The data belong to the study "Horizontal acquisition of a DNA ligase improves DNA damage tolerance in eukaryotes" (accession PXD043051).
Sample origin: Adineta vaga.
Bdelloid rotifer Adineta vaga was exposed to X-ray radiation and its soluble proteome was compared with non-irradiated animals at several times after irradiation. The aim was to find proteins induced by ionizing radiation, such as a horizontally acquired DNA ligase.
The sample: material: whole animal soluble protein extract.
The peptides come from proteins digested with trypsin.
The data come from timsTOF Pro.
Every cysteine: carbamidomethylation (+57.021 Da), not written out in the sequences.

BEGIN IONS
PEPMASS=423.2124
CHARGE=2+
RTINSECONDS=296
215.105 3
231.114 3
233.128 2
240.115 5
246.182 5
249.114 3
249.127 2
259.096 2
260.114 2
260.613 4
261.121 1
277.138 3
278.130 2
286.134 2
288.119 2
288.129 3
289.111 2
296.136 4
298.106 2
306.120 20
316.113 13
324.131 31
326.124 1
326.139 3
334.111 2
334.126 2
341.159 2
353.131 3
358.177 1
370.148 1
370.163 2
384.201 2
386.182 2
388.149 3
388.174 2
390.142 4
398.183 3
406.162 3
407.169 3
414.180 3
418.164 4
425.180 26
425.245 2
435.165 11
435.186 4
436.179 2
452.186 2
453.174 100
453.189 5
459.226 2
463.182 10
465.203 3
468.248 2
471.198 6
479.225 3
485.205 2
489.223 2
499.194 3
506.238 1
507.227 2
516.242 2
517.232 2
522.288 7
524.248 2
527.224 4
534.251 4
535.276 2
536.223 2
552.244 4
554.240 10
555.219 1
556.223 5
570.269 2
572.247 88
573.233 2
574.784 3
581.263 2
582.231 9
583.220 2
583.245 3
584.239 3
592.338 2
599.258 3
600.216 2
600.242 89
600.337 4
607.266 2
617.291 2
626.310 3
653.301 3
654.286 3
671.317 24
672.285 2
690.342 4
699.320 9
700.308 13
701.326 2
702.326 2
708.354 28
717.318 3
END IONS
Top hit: HGEEFVK [0.70]
Precursor neutral mass: 844.410 Da
Fragment assignments: 246.182 (y2+), 296.136 (a3+), 298.106 (int. GEE-H2O), 306.120 (b3-H2O+), 316.113 (int. GEE), 324.131 (b3+), 341.159 (b6-H2O++), 388.149 (int. EEF-H2O), 406.162 (int. EEF), 425.180 (a4+), 435.165 (b4-H2O+), 453.174 (b4+), 463.182 (int. GEEF), 522.288 (y4+), 572.247 (a5+), 582.231 (b5-H2O+), 600.242 (b5+), 671.317 (a6+), 690.342 (y6-H2O+), 699.320 (b6+), 708.354 (y6+)